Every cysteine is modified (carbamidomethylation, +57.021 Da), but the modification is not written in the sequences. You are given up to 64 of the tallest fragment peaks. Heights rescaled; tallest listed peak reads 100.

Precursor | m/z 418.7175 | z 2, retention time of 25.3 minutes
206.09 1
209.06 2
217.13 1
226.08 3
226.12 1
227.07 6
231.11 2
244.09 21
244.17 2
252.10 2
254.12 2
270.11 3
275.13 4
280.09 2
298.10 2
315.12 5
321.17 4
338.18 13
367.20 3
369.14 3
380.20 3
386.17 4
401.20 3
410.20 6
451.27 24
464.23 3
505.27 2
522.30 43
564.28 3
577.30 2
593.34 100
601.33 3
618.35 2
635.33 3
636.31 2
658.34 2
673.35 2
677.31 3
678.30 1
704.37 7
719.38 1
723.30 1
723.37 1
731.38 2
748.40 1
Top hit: DQAALYR
Match confidence: 0.98
Elemental formula: C36H57N11O12
Monoisotopic mass: 835.4188 Da
Precursor error: +1.9 ppm
Share of listed intensity explained: 78%
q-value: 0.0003
Source protein: Peroxisomal multifunctional enzyme type 2 (hsd17b4, A0A8C7SNU0)
Species: Oncorhynchus mykiss
Measured neutral mass: 835.420 Da
Peak annotations: y2 338.18 | y3 451.27 | y4 522.30 | y5 593.34 | b2 244.09 | b3 315.12 | b4 386.17 | y4-NH3 505.27 | y6-NH3 704.37 | b2-H2O 226.08 | b2-NH3 227.07 | b3-NH3 298.10 | b4-NH3 369.14 | precursor-NH3²⁺ 410.20

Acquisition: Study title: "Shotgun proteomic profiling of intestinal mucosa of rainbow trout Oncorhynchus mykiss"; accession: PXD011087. The biological source of the sample is Oncorhynchus mykiss. The sample: material: posterior intestinal mucosa; treatment: Yersinia ruckeri biotype 2 (A7959-11) bath exposure; time: 3 days post exposure; extract: FASP tryptic digest. Digestion protease: trypsin. Tandem mass spectra were obtained on TripleTOF 5600.